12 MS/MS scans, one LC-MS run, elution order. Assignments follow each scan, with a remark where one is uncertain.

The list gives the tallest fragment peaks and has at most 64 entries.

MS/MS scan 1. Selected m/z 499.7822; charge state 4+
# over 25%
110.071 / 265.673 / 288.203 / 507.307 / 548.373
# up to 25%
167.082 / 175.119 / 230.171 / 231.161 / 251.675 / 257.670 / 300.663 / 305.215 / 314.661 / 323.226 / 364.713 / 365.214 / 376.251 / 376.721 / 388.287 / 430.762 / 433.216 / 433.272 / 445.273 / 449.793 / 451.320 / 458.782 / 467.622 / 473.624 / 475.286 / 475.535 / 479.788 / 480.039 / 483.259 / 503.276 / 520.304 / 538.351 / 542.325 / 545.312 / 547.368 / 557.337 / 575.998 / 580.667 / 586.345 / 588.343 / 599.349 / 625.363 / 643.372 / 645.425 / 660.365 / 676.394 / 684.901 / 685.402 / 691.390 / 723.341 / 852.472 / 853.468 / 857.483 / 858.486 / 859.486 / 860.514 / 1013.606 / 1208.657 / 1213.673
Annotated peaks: b1²⁺ 231.161, b2-H3PO4²⁺ 265.673, intact tag 305.215, b2²⁺ 314.661, y6²⁺ 430.762, b5-H2O²⁺ 433.216, y1 451.320, prec-H3PO4⁴⁺ 475.286, prec-H3PO4⁴⁺ M+1 475.535, y2 538.351, y8²⁺ 557.337, y9-NH3²⁺ 599.349, y11²⁺ 684.901, y11²⁺ M+1 685.402, y6 860.514
Candidate sequences:
* (tmtpro)-RS(ph)PGTPRPPGASK(tmtpro) - 0.99
Protein: Coiled-coil domain-containing protein 9 (CCDC9, Q9Y3X0) | Position in protein: 79-91 | Organism: Homo sapiens | Measured neutral mass: 1995.100 Da | Order not shown by the fragments: P3-T5, P6-R7, P8-A11

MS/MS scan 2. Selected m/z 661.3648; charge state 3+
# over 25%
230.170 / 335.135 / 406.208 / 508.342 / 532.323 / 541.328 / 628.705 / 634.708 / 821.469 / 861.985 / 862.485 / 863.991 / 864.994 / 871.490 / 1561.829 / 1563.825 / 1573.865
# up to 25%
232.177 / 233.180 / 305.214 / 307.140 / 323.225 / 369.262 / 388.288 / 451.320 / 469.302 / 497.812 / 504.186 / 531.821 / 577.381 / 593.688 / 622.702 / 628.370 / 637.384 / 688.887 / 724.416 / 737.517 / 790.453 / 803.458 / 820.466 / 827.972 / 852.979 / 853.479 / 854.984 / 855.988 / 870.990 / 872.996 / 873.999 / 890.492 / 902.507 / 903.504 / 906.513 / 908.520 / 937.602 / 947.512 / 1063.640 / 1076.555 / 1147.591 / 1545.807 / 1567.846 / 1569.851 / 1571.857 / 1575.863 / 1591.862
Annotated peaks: intact tag 305.214, b1²⁺ 369.262, y1 451.320, b3²⁺ 469.302, b4²⁺ 497.812, y2 508.342, b5-H3PO4²⁺ 532.323, prec-H3PO4³⁺ 628.705, y3 637.384, b8-H3PO4²⁺ 688.887, y4 724.416, b1 737.517, y5-H2O 803.458, y5 821.469, y6-H3PO4 890.492, b3 937.602, y7-H3PO4 947.512, b5-H3PO4 1063.640, y8-H3PO4 1076.555, y9-H3PO4 1147.591
Candidate sequences:
* (tmtpro)-K(tmtpro)AEGS(ph)PSEGK(tmtpro) - 0.99
Protein: Ribosome-binding protein 1 (RRBP1, Q9P2E9) | Position in protein: 569-578 | Organism: Homo sapiens | Measured neutral mass: 1981.073 Da | Order not shown by the fragments: A2-E3

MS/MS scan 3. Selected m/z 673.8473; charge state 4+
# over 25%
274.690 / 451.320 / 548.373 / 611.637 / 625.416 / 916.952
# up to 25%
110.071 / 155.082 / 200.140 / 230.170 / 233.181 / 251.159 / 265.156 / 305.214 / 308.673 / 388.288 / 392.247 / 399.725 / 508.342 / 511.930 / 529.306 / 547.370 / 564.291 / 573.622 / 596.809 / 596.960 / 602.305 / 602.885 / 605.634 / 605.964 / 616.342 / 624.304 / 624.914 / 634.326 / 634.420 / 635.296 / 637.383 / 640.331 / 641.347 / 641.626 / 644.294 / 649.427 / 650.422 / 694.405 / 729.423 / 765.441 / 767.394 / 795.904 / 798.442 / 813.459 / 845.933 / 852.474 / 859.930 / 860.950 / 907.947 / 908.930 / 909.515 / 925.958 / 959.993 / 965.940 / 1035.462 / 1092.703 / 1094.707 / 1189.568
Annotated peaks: immonium H 110.071, b2²⁺ 265.156, y2²⁺ 274.690, intact tag 305.214, b3²⁺ 308.673, b1 392.247, b5-H3PO4²⁺ 399.725, y1 451.320, b2 529.306, y2 548.373, b3 616.342, b14³⁺ 644.294, y3 649.427, b4 729.423, b11-H3PO4²⁺ 767.394, b12-H3PO4²⁺ 795.904, b5-H3PO4 798.442, b13-H3PO4²⁺ 859.930, b14-H3PO4²⁺ 916.952, b14²⁺ 965.940
Candidate sequences:
* (tmtpro)-SHSLS(ph)PTHREDGQNITPK(tmtpro) - 0.99
Protein: Centrosomal protein of 112 kDa (CEP112, Q8N8E3) | Position in protein: 169-186 | Organism: Homo sapiens | Measured neutral mass: 2691.360 Da | Order not shown by the fragments: S5-N14

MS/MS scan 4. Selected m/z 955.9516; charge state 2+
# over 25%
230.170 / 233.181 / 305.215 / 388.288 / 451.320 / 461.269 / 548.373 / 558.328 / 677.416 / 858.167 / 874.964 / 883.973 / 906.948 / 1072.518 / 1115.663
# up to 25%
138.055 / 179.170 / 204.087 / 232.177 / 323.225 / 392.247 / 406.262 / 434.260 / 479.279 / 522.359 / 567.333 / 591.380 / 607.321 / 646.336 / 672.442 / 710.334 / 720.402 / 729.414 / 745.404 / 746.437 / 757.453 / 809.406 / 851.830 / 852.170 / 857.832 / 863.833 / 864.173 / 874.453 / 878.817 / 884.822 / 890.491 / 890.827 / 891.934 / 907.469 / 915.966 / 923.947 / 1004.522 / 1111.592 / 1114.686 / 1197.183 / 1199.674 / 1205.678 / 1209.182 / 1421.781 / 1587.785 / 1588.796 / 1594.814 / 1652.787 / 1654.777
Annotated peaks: intact tag 305.215, a1 406.262, b1 434.260, y1 451.320, b3-CH4SO 646.336, y3 677.416, b3 710.334, b4-CH4SO 745.404, y4-H3PO4 746.437, b4 809.406, b5-CH4SO 874.453, prec-CH4SO²⁺ 923.947, y6-H3PO4 1004.522
Candidate sequences:
* (tmtpro)-EM(ox)EVEES(ph)PEK(tmtpro) - 0.99
Protein: Formin-binding protein 4 (FNBP4, Q8N3X1) | Position in protein: 502-511 | Organism: Homo sapiens | Measured neutral mass: 1909.889 Da | Order not shown by the fragments: M2-E3, E5-S7, P8-E9

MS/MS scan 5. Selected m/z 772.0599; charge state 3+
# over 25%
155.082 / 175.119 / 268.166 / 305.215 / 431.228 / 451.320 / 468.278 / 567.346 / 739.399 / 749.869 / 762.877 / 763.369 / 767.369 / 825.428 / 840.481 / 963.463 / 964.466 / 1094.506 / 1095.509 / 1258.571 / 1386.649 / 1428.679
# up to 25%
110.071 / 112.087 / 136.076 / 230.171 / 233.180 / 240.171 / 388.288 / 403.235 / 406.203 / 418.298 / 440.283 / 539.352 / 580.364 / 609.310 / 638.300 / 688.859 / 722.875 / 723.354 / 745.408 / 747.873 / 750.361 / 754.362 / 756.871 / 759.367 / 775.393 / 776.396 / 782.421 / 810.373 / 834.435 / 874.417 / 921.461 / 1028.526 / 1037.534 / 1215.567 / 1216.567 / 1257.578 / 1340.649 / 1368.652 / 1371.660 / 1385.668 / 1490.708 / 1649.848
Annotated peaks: immonium R-NH3 112.087, immonium Y 136.076, intact tag 305.215, a1 440.283, y1 451.320, b1 468.278, a2 539.352, b2 567.346, y2 580.364, b10-H3PO4²⁺ 688.859, prec-H3PO4³⁺ 739.399, y12-H3PO4²⁺ 825.428, y4 840.481, y12²⁺ 874.417, y12-H3PO4 1649.848
Candidate sequences:
* (tmtpro)-YVPPSSTDRS(ph)PYEK(tmtpro) - 0.55
* (tmtpro)-YVPPS(ph)STDRSPYEK(tmtpro) - 0.15
* (tmtpro)-YVPPSS(ph)TDRSPYEK(tmtpro) - 0.15
These differ only in where the modification sits.
Protein: Mucin-1 (MUC1, P15941) | Position in protein: 1218-1231 | Organism: Homo sapiens | Measured neutral mass: 2313.158 Da

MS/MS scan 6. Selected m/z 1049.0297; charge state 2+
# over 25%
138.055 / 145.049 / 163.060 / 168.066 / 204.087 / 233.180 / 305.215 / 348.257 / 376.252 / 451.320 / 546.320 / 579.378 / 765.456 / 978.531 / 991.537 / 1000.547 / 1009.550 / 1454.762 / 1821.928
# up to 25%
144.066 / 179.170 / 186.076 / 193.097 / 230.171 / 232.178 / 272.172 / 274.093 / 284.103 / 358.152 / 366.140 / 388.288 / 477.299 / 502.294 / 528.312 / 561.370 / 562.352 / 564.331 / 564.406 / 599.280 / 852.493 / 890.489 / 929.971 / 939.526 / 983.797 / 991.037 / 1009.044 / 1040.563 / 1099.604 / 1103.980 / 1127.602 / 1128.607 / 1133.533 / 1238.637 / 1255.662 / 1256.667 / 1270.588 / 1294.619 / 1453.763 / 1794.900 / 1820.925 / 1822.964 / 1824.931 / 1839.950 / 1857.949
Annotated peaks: intact tag 305.215, a1 348.257, b1 376.252, y1 451.320, b2 477.299, b3-H3PO4 546.320, y2-H2O 561.370, y2-NH3 562.352, y2 579.378, y3 765.456, y4 852.493, y5 939.526, y6 1040.563, y7 1127.602, y7 M+1 1128.607, y8-NH3 1238.637, y8 1255.662, y8 M+1 1256.667, y10 1453.763
Candidate sequences:
* (tmtpro)-ATS(ph)PTQSTSSWQK(tmtpro) - 0.85
* (tmtpro)-ATSPT(ph)QSTSSWQK(tmtpro) - 0.10
These differ only in where the modification sits.
Protein: Mucin-5AC (MUC5AC, P98088) | Organism: Homo sapiens | Measured neutral mass: 2096.045 Da | Order not shown by the fragments: P4-T5

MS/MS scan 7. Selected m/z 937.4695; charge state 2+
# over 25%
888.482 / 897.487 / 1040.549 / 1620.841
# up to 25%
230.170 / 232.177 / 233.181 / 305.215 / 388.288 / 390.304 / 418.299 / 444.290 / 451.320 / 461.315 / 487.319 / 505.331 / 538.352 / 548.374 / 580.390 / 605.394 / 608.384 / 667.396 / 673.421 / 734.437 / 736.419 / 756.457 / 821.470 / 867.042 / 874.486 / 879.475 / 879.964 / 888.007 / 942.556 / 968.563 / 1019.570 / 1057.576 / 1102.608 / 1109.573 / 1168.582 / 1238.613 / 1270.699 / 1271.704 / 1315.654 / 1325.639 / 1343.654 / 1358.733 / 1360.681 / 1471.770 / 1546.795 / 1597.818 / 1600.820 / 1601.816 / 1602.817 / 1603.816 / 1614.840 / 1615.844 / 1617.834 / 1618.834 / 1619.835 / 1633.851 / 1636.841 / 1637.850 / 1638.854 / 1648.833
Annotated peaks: intact tag 305.215, y1 451.320, b1 461.315, y2 538.352, a2 580.390, b2 608.384, y3 667.396, y4-H3PO4 736.419, prec-H3PO4²⁺ 888.482, b6 1040.549, b7-H3PO4 1109.573, y8-H3PO4 1168.582, b8-H3PO4 1238.613, y9-H3PO4 1315.654, b9-H3PO4 1325.639
Candidate sequences:
* (tmtpro)-RFPGYDS(ph)ESK(tmtpro) - 0.99
Protein: Large ribosomal subunit protein uL18 (RPL5, P46777) | Position in protein: 179-188 | Organism: Homo sapiens | Measured neutral mass: 1872.924 Da | Order not shown by the fragments: P3-D6

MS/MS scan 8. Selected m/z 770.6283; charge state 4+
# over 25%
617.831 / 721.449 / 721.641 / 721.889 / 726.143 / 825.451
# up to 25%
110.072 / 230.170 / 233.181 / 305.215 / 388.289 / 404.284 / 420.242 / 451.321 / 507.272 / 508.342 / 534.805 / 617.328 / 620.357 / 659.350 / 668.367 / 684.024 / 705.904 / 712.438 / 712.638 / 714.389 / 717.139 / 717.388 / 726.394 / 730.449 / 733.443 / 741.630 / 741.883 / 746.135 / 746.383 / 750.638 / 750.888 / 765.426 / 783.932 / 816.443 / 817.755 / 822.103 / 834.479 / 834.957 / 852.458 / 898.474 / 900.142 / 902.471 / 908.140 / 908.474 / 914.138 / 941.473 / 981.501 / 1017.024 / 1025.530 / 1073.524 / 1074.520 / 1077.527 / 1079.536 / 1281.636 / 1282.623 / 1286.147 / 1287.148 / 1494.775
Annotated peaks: immonium H 110.072, intact tag 305.215, b1 420.242, y1 451.321, b2 507.272, y2 508.342, b7²⁺ 534.805, y8²⁺ 617.831, b3 620.357, y9-H3PO4²⁺ 659.350, y3 668.367, b10²⁺ 705.904, b4 733.443, prec-H3PO4⁴⁺ 746.135, prec-H3PO4⁴⁺ M+1 746.383, y4 765.426, b12-H3PO4²⁺ 783.932, y5 852.458, y6 981.501, y16-H3PO4²⁺ 1074.520, y20-H3PO4²⁺ 1281.636
Candidate sequences:
* (tmtpro)-DSLITPHVSRSS(ph)T(ph)PRESPC(cam)GK(tmtpro) - 0.55
* (tmtpro)-DSLITPHVSRS(ph)ST(ph)PRESPC(cam)GK(tmtpro) - 0.20
* (tmtpro)-DSLITPHVS(ph)RSST(ph)PRESPC(cam)GK(tmtpro) - 0.20
These differ only in where the modification sits.
Measured neutral mass: 3078.484 Da

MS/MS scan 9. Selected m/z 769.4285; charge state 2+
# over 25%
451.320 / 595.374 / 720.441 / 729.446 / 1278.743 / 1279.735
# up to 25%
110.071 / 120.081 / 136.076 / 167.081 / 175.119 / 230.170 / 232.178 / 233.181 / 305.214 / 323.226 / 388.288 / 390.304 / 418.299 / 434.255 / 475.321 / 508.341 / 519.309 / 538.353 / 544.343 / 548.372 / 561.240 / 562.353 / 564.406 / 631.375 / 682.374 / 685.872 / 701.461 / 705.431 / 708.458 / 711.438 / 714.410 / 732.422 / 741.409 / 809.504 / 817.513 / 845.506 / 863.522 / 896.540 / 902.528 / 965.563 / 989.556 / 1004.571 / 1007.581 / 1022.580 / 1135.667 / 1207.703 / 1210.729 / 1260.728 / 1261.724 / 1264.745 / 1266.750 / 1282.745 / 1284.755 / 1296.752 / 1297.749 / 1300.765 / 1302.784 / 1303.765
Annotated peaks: intact tag 305.214, a1 390.304, b1 418.299, y1 451.320, b2 475.321, y2 538.353, b3-H3PO4 544.343, y3 595.374, b4-H3PO4 631.375, y4 708.458, prec-H3PO4²⁺ 720.441, b5-H3PO4 732.422, y5 809.504, b6-H3PO4 845.506, y6 896.540, b7-H3PO4 902.528, y7-H3PO4 965.563, b8-H3PO4 989.556, y8-H3PO4 1022.580
Candidate sequences:
* (tmtpro)-LGS(ph)STLGSK(tmtpro) - 0.85
* (tmtpro)-LGSS(ph)TLGSK(tmtpro) - 0.15
These differ only in where the modification sits.
Protein: CLIP-associating protein 1 (CLASP1, Q7Z460) | Position in protein: 278-286 | Organism: Homo sapiens | Measured neutral mass: 1536.842 Da | Order not shown by the fragments: none

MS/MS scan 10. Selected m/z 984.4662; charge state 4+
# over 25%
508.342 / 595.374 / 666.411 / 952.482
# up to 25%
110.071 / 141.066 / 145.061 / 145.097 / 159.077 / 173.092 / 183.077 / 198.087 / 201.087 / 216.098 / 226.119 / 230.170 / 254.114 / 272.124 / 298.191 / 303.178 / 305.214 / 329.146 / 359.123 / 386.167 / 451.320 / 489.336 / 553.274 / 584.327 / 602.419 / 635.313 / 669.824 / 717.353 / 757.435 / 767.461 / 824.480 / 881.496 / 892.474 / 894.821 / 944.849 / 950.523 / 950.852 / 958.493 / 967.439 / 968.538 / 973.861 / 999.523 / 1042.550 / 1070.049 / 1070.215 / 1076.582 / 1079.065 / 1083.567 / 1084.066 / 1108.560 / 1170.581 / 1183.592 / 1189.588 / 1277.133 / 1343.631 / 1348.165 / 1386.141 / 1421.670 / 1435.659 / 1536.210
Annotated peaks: immonium H 110.071, internal-SA-H2O 141.066, internal-SG 145.061, internal-SA 159.077, a2 173.092, b2-H2O 183.077, internal-SAG-H2O 198.087, b2 201.087, internal-SAG 216.098, b3-H2O 254.114, b3 272.124, y3²⁺ 298.191, intact tag 305.214, b4 329.146, internal-GGED 359.123, b5 386.167, y1 451.320, y2 508.342, y3 595.374, y4 666.411, y5 767.461, y6 824.480, y7 881.496, y25³⁺ 950.523, y25³⁺ M+1 950.852, y8 968.538
Candidate sequences:
* (ac)-ASAGGEDC(cam)ES(ph)PAPEADRPHQRPFLIGVSGGTASGK(tmtpro) - 0.85
Protein: Uridine-cytidine kinase 1 (UCK1, Q9HA47) | Position in protein: 2-36 | Organism: Homo sapiens | Measured neutral mass: 3933.836 Da | Order not shown by the fragments: A1-S2, E6-S10, P11-V27

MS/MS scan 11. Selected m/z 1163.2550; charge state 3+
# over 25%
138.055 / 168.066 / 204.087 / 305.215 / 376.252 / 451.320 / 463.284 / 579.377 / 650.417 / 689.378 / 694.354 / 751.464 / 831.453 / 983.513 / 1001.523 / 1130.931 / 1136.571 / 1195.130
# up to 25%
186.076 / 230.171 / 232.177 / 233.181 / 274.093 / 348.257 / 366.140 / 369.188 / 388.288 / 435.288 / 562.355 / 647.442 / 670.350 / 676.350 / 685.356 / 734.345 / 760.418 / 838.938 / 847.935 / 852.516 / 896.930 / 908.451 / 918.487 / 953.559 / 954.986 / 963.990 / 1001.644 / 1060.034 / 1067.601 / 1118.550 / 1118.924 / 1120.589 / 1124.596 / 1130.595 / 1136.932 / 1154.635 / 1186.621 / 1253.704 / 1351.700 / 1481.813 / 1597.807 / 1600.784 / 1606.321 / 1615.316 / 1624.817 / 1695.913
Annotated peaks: intact tag 305.215, a1 348.257, internal-PRD 369.188, b1 376.252, a2 435.288, y1 451.320, b2 463.284, y2-NH3 562.355, y2 579.377, y3 650.417, y10-NH3²⁺ 676.350, b11-H3PO4²⁺ 685.356, b4 689.378, internal-PRDPID 694.354, b11²⁺ 734.345, y4 751.464, b5 760.418, b6 831.453, b14-H3PO4²⁺ 847.935, y5 852.516, b14²⁺ 896.930, b7 918.487, y6 953.559, b16-H3PO4²⁺ 954.986, b8-H3PO4 1001.523, y17-NH3²⁺ 1060.034, y7 1067.601, prec-H3PO4³⁺ 1130.595, prec-H3PO4³⁺ M+1 1130.931, y8 1154.635, y19-NH3²⁺ 1186.621, y19²⁺ 1195.130, y9 1253.704, y10-NH3 1351.700, y11 1481.813, y13 1695.913
Candidate sequences:
* (tmtpro)-ASPEAAST(ph)PRDPIDVDLDVSNTTTAQK(tmtpro) - 0.99
Protein: Isoform PML-11 of Protein PML (PML, P29590-11) | Position in protein: 402-428 | Organism: Homo sapiens | Measured neutral mass: 3486.743 Da | Order not shown by the fragments: P3-E4, P9-D11, P12-D14, V15-D16, L17-D18

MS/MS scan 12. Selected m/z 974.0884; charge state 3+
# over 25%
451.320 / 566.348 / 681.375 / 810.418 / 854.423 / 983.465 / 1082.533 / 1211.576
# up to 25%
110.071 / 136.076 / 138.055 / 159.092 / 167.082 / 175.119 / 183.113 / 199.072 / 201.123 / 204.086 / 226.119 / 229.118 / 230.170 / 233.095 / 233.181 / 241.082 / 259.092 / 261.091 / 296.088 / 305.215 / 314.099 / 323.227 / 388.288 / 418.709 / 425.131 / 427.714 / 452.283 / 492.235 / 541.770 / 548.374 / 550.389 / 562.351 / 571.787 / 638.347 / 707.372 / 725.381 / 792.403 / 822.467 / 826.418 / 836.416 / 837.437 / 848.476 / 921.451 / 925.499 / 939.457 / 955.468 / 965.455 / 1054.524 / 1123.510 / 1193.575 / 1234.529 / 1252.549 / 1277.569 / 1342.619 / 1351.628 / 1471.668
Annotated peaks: internal-EV-CO 201.123, internal-EV 229.118, internal-EM-CO 233.095, internal-EE-H2O 241.082, internal-EE 259.092, internal-EM 261.091, intact tag 305.215, y1 451.320, b1 452.283, y2 566.348, b3 638.347, y3 681.375, b4-H2O 707.372, b4 725.381, y4-H2O 792.403, y4 810.418, b5-H2O 836.416, b5 854.423, y5-H2O 921.451, y5 939.457, a6 955.468, b6-H2O 965.455, b6 983.465, b7 1082.533, y7-H3PO4 1123.510, b8-H2O 1193.575, b8 1211.576, y8-H3PO4 1252.549, b9 1342.619, y9-H3PO4 1351.628, b10 1471.668
Candidate sequences:
* (tmtpro)-FGESEEVEMEVES(ph)DEEDDK(tmtpro) - 0.99
Protein: Splicing factor 3A subunit 1 (SF3A1, Q15459) | Position in protein: 317-335 | Organism: Homo sapiens | Measured neutral mass: 2919.243 Da | Order not shown by the fragments: G2-E3, V11-D14

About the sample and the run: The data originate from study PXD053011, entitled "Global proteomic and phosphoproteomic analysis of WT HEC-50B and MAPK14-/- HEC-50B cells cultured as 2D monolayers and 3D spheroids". Sample species: Homo sapiens. Experimental condition: strain: HEC-50B; material: cells; time: 12 days culture; extract: phosphopeptides (Fe-NTA enrichment); mixed conditions: wild type and MAPK14 knockout, 2D monolayer and 3D spheroid; fraction: 3. Protease: trypsin. The instrument was Orbitrap Exploris 480, and the fragmentation method was HCD.